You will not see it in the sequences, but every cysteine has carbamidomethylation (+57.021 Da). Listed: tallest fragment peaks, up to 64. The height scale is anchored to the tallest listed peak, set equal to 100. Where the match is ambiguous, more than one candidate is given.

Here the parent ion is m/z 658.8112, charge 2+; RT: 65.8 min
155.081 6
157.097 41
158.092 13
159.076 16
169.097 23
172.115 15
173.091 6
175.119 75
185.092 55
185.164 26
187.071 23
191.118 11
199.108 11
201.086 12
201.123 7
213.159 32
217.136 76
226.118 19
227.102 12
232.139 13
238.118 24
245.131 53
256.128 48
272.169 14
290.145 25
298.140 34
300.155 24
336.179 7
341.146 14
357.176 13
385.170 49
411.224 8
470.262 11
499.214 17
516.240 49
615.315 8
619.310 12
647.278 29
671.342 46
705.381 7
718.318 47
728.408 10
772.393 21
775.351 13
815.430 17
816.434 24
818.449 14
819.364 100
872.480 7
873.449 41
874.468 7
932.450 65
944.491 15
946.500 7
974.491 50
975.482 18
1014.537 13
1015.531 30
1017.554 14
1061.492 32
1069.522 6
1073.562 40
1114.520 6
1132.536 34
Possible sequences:
- SPAELTAMPEDR | very high
Mods: none; Chemical formula: C54H89N15O21S; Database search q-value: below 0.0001; Protein: DNA-3-methyladenine glycosylase I (SPO1129, Q5LUC5); Taxon: Ruegeria pomeroyi
Fragment ions:
m/z 155.081: TA-H2O internal
m/z 157.097: a2
m/z 158.092: y1-NH3
m/z 169.097: PA internal
m/z 173.091: TA internal
m/z 175.119: y1
m/z 185.092: b2
m/z 199.108: PE-CO internal
m/z 201.086: AE internal
m/z 227.102: PE internal
m/z 238.118: b3-H2O
m/z 256.128: b3
m/z 290.145: y2
m/z 298.140: PAE internal
m/z 357.176: a4
m/z 385.170: b4
m/z 411.224: PAEL internal
m/z 499.214: y4-NH3
m/z 516.240: y4
m/z 647.278: y5
m/z 718.318: y6
m/z 819.364: y7
m/z 932.450: y8
m/z 1061.492: y9
m/z 1114.520: y10-H2O
m/z 1132.536: y10
Likely also present: MIVTTTPNVEGR (2+), giving y2 232.139, b2 245.131, y6 671.342, y7 772.393, y9 974.491, y10 1073.562

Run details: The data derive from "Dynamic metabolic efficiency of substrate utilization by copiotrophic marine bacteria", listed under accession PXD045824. Organisms in this study: Alteromonas macleodii and Ruegeria pomeroyi DSS-3. Recorded for this sample: strain: DSS-3; material: cells; medium: acetate. Digested with trypsin. What were the spectra measured on? Orbitrap Fusion.